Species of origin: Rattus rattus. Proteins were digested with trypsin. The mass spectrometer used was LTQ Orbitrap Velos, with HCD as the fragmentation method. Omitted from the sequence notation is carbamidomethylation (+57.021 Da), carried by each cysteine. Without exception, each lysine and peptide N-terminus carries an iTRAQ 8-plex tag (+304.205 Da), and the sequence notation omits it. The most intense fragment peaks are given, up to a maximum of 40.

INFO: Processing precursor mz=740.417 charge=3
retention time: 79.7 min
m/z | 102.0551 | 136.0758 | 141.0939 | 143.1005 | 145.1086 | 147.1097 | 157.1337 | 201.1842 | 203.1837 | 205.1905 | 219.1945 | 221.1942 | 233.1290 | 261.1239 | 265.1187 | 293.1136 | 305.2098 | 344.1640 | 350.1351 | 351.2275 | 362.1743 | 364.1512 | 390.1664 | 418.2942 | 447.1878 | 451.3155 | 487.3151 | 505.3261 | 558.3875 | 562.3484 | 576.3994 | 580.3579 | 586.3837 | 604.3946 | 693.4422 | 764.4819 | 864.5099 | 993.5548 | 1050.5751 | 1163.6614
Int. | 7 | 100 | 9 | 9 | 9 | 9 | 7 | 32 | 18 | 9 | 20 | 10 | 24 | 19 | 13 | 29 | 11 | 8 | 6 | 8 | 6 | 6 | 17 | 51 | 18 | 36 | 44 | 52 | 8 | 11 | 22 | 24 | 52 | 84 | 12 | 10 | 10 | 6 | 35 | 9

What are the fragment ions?
m/z 451.3155: y1
m/z 580.3579: y2
m/z 693.4422: y3
m/z 764.4819: y4
m/z 418.2942: b1
m/z 505.3261: b2
m/z 604.3946: b3
m/z 864.5099: b5
m/z 993.5548: b6
m/z 1050.5751: b7
m/z 1163.6614: b8
m/z 562.3484: y2-18
m/z 487.3151: b2-18
m/z 586.3837: b3-18
m/z 576.3994: a3
m/z 233.1290: internal-PY-28
m/z 261.1239: internal-PY
m/z 265.1187: internal-YE-28
m/z 293.1136: internal-YE
m/z 350.1351: internal-YEG
m/z 364.1512: internal-YEA
m/z 390.1664: internal-PYE
m/z 447.1878: internal-PYEG
m/z 102.0551: immonium E
m/z 136.0758: immonium Y
m/z 305.2098: tag ion

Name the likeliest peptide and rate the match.
LSVPYEGLYEALEK (prob. 0.99)

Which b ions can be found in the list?
b1, b2, b3, b5, b6, b7 and b8.

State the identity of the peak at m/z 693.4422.
m/z 693.4422 is y3: the last 3 residues (LEK), charge 1+.